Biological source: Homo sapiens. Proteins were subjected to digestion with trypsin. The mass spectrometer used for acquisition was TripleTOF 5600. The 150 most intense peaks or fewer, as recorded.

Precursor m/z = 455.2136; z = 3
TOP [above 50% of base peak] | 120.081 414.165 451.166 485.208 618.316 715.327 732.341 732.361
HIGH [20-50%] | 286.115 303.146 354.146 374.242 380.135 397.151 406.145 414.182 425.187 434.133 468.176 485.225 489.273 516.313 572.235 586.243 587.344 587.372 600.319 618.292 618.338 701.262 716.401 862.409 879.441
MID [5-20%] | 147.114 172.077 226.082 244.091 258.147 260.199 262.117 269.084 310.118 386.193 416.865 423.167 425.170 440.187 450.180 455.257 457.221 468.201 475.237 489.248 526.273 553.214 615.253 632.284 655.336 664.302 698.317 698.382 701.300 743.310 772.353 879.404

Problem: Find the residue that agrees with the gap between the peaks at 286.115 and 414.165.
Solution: The distance between the peaks is 128.050, which fits the residue mass of glutamine (Q), 128.059.

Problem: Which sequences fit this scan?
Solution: NGNQAFNEDNLK, 0.99

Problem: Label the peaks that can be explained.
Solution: 120.081 -> immonium F, 147.114 -> y1, 260.199 -> y2, 269.084 -> b3-NH3, 286.115 -> b3, 374.242 -> y3, 397.151 -> b4-NH3, 414.165 -> b4, 457.221 -> a5, 468.176 -> b5-NH3, 485.208 -> b5, 489.273 -> y4, 615.253 -> b6-NH3, 618.316 -> y5, 632.284 -> b6, 715.327 -> y6-NH3, 732.361 -> y6, 862.409 -> y7-NH3, 879.404 -> y7

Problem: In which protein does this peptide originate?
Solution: Ragulator complex protein LAMTOR2 (LAMTOR2, Q9Y2Q5), residues 59 to 70.

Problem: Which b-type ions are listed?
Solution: b3, b4, b5 and b6.

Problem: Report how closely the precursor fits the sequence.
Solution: Computed m/z 455.2127, giving +1.9 ppm error.